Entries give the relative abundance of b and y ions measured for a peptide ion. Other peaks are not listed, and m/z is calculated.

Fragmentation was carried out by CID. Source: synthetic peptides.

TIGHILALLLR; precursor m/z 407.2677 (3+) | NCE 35
> 175.119:1% = y1
> 201.147:2% = y3(2+)
> 205.113:1% = b4(2+)
> 215.139:7% = b2
> 257.689:5% = y4(2+)
> 272.160:1% = b3
> 288.203:9% = y2
> 293.208:1% = y5(2+)
> 318.197:6% = b6(2+)
> 349.750:2% = y6(2+)
> 353.716:4% = b7(2+)
> 401.287:18% = y3
> 409.219:1% = b4
> 410.258:1% = b8(2+)
> 466.800:3% = b9(2+)
> 474.821:1% = y8(2+)
> 503.332:100% = y9(2+)
> 514.371:7% = y4
> 522.303:2% = b5
> 523.342:1% = b10(2+)
> 559.874:4% = y10(2+)
> 585.408:9% = y5
> 635.388:1% = b6
> 698.492:2% = y6
> 706.425:5% = b7
> 811.576:1% = y7
> 819.509:3% = b8
> 932.593:1% = b9

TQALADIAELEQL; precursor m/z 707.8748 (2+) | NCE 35
> 230.114:5% = b2
> 260.160:25% = y2
> 301.151:12% = b3
> 389.203:26% = y3
> 414.235:14% = b4
> 485.272:35% = b5
> 502.287:63% = y4
> 600.299:49% = b6
> 631.330:61% = y5
> 702.367:1% = y6
> 713.383:28% = b7
> 784.420:73% = b8
> 815.451:25% = y7
> 913.463:100% = b9
> 930.478:42% = y8
> 1001.515:24% = y9
> 1026.547:79% = b10
> 1114.599:9% = y10
> 1155.589:68% = b11
> 1185.636:3% = y11
> 1283.648:8% = b12
> 1313.695:1% = y12

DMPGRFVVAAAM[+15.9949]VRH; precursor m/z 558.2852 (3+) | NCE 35
> 156.077:1% = y1
> 206.127:1% = y3(2+)
> 247.075:4% = b2
> 279.129:2% = b5(2+)
> 279.644:2% = y4(2+)
> 312.178:4% = y2
> 315.163:7% = y5(2+)
> 344.127:1% = b3
> 350.682:7% = y6(2+)
> 352.663:1% = b6(2+)
> 386.200:13% = y7(2+)
> 401.149:1% = b4
> 402.197:4% = b7(2+)
> 411.246:9% = y3
> 435.734:5% = y8(2+)
> 451.731:5% = b8(2+)
> 485.269:1% = y9(2+)
> 487.250:9% = b9(2+)
> 522.768:14% = b10(2+)
> 629.319:19% = y5
> 631.805:3% = b12(2+)
> 665.364:3% = y12(2+)
> 700.356:15% = y6
> 704.318:2% = b6
> 713.890:100% = y13(2+)
> 759.389:59% = b14(2+)
> 771.393:15% = y7
> 779.411:1% = y14(2+)
> 803.387:7% = b7
> 870.461:4% = y8
> 902.455:8% = b8
> 969.530:1% = y9
> 973.492:4% = b9
> 1044.530:2% = b10
> 1115.567:1% = b11
> 1116.598:1% = y10
> 1262.602:1% = b12
> 1272.699:1% = y11
> 1361.670:1% = b13

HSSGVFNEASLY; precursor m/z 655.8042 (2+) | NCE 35
> 225.098:1% = b2
> 295.165:13% = y2
> 312.130:1% = b3
> 365.169:1% = b7(2+)
> 369.152:1% = b4
> 382.197:8% = y3
> 429.691:4% = b8(2+)
> 453.234:5% = y4
> 465.209:10% = b9(2+)
> 468.220:12% = b5
> 508.725:14% = b10(2+)
> 565.267:100% = b11(2+)
> 582.277:5% = y5
> 615.289:10% = b6
> 696.320:13% = y6
> 729.331:7% = b7
> 843.388:10% = y7
> 858.374:11% = b8
> 929.411:24% = b9
> 999.478:10% = y9
> 1016.443:27% = b10
> 1086.510:1% = y10
> 1129.527:22% = b11

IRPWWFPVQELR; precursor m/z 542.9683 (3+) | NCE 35
> 175.119:1% = y1
> 184.126:1% = b3(2+)
> 209.126:1% = y3(2+)
> 270.192:3% = b2
> 273.156:1% = y4(2+)
> 277.166:1% = b4(2+)
> 288.203:5% = y2
> 322.690:1% = y5(2+)
> 367.245:1% = b3
> 370.206:6% = b5(2+)
> 371.216:100% = y6(2+)
> 417.246:4% = y3
> 492.266:11% = b7(2+)
> 545.304:2% = y4
> 553.325:1% = b4
> 605.830:4% = b9(2+)
> 630.830:1% = y9(2+)
> 644.373:7% = y5
> 670.351:4% = b10(2+)
> 679.356:5% = y10(2+)
> 726.893:2% = b11(2+)
> 739.404:16% = b5
> 741.425:92% = y6
> 757.407:3% = y11(2+)
> 886.472:35% = b6
> 888.494:7% = y7
> 983.525:1% = b7
> 1074.573:1% = y8
> 1082.593:1% = b8
> 1210.652:1% = b9

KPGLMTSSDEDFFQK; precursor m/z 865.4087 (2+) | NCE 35
> 275.171:5% = y2
> 283.176:1% = b3
> 358.194:2% = b7(2+)
> 396.261:5% = b4
> 422.240:10% = y3
> 459.223:2% = b9(2+)
> 464.706:1% = y7(2+)
> 508.222:1% = y8(2+)
> 527.301:9% = b5
> 569.308:62% = y4
> 581.258:11% = b11(2+)
> 602.262:4% = y10(2+)
> 628.349:7% = b6
> 654.792:5% = b12(2+)
> 667.782:3% = y11(2+)
> 684.335:18% = y5
> 715.381:11% = b7
> 724.324:1% = y12(2+)
> 728.327:10% = b13(2+)
> 792.356:20% = b14(2+)
> 801.361:100% = y14(2+)
> 802.413:11% = b8
> 813.378:34% = y6
> 917.440:38% = b9
> 928.405:7% = y7
> 1015.437:14% = y8
> 1046.482:17% = b10
> 1102.469:20% = y9
> 1161.509:83% = b11
> 1203.516:38% = y10
> 1308.578:30% = b12
> 1334.557:23% = y11
> 1447.641:3% = y12
> 1455.646:36% = b13
> 1504.662:31% = y13
> 1583.705:18% = b14
> 1601.715:12% = y14

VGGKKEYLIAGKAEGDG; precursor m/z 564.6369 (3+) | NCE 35
> 157.097:1% = b2
> 191.066:1% = y2
> 214.119:1% = b3
> 248.088:1% = y3
> 300.179:1% = b6(2+)
> 317.146:1% = y7(2+)
> 342.214:2% = b4
> 377.130:1% = y4
> 381.711:3% = b7(2+)
> 409.206:7% = y9(2+)
> 438.253:26% = b8(2+)
> 448.167:4% = y5
> 470.309:4% = b5
> 494.795:41% = b9(2+)
> 530.313:25% = b10(2+)
> 547.280:20% = y11(2+)
> 558.824:4% = b11(2+)
> 576.262:3% = y6
> 599.351:4% = b6
> 611.801:2% = y12(2+)
> 622.872:3% = b12(2+)
> 633.284:56% = y7
> 658.390:5% = b13(2+)
> 704.321:100% = y8
> 722.912:8% = b14(2+)
> 739.896:1% = y14(2+)
> 751.422:10% = b15(2+)
> 762.414:10% = b7
> 768.407:4% = y15(2+)
> 796.918:4% = y16(2+)
> 808.936:12% = b16(2+)
> 817.405:27% = y9
> 875.499:16% = b8
> 930.489:2% = y10
> 988.583:2% = b9
> 1059.620:1% = b10
> 1093.552:1% = y11
> 1116.641:1% = b11